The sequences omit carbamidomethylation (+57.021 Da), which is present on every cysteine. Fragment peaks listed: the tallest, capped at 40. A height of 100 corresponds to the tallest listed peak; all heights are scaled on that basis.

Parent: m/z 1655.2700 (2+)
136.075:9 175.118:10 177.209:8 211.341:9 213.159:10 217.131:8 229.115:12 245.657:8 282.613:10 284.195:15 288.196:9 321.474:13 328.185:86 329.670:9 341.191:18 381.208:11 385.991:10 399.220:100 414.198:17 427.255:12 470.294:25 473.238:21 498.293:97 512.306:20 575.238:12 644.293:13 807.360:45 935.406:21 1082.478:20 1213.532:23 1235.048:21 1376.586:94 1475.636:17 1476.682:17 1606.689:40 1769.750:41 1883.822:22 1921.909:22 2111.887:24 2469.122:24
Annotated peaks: {"341.191": "y3+ +HGK", "644.293": "y6+ +DST", "807.360": "y7+ +Y", "935.406": "y8+ +Q", "1082.478": "y9+ +F", "1213.532": "y10+ +M", "1376.586": "y11+ +Y", "1475.636": "y12+ +V", "1606.689": "y13+ +M", "1769.750": "y14+ +Y", "1883.822": "y15+ +N", "2111.887": "y17+ +DL", "2469.122": "y20+ +PFI", "1235.048": "y20++", "328.185": "b3+ +VDI", "427.255": "b4+ +V", "498.293": "b5+ +A", "470.294": "a5+", "213.159": "internal IV", "229.115": "internal DI", "284.195": "internal IVA", "399.220": "internal DIVA", "473.238": "internal DPFI", "136.075": "immonium Y"}
Top hit: VDIVAIN(deam)DPFIDLNYMVYMFQYDSTHGK [85%] / VDIVAINDPFIDLNYMVYMFQYDSTHGK picked at isotope +1 [15%]
The 1 Da shift has two readings: isotope or deamidation.
Modifications: deamidation on N7; Monoisotopic mass: 3308.5410 Da; Precursor mass error: -4.7 ppm; Protein's organism: Homo sapiens; Precursor neutral mass: 3308.525 Da; Order not fixed by the main ion series: V1-I3, I6-D8, P9-I11, D12-L13, D23-T25, H26-K28

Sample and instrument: The analysed material came from Homo sapiens. Sample details: run type: fraction series; strain: HEK293; material: cells; dose: 1 mg peptide; fraction: 01. Cleaved with trypsin. The peptide ions were fragmented by HCD.